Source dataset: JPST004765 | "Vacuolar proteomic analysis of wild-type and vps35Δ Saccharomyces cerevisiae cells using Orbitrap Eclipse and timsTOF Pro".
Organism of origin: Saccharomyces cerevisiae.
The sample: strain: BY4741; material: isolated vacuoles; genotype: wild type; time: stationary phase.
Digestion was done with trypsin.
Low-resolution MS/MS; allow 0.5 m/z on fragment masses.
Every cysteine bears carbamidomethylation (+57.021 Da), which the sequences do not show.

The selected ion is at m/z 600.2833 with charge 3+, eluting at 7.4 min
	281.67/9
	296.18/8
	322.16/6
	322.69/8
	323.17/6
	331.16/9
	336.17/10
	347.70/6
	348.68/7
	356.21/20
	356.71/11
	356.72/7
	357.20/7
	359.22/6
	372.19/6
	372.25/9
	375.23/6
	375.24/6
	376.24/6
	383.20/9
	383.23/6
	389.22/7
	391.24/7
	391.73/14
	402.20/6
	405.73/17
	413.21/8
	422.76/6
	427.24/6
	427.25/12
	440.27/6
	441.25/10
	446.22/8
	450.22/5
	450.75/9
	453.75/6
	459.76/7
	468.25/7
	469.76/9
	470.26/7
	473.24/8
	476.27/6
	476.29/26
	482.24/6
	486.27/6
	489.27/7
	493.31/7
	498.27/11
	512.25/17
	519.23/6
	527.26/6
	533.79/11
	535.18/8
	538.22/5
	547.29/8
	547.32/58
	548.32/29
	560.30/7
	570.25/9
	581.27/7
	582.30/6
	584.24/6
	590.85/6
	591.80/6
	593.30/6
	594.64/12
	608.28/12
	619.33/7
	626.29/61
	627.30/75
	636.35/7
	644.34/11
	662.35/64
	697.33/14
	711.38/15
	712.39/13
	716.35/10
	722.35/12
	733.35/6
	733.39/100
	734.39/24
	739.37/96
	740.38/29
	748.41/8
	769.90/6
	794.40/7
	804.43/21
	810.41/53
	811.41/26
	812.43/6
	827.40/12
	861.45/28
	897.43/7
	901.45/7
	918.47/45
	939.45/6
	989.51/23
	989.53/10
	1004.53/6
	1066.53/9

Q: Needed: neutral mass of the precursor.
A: 1797.828 Da, from (m/z − 1.00728) × 3.

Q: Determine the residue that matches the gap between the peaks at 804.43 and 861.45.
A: The spacing comes out at 57.02. That corresponds to glycine (G), residue mass 57.02.

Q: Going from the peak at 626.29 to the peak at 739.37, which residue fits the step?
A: For a gap of 113.08, the match is leucine or isoleucine (L/I), with residue mass 113.08.

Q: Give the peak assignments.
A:
* 375.23 = y3 +NNK
* 476.29 = y4 +T
* 547.32 = y5 +A
* 662.35 = y6 +D
* 733.39 = y7 +A
* 804.43 = y8 +A
* 861.45 = y9 +G
* 918.47 = y10 +G
* 459.76 = y10(2+)
* 989.51 = y11 +A
* 512.25 = b5
* 626.29 = b6 +N
* 739.37 = b7 +I
* 810.41 = b8 +A
* 405.73 = b8(2+)
* 441.25 = b9(2+) +A
* 469.76 = b10(2+) +G
* 498.27 = b11(2+) +G
* 1066.53 = b12 +A
* 533.79 = b12(2+)
* 769.90 = b17(2+)
* 716.35 = y7-NH3
* 608.28 = b6-H2O
* 722.35 = b7-NH3
* 383.20 = a4
* 711.38 = a7
* 644.34 = y14(2+) or y6-H2O
* 594.64 = prec-H2O(3+)
* 734.39 = y7 iso1
* 740.38 = b7 iso1
* 811.41 = b8 iso1

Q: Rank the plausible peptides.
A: ASDHTNIAAGGAADATNNK, very strong

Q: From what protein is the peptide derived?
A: Uncharacterized protein YKL063C (YKL063C, P35725), residues 77 to 95.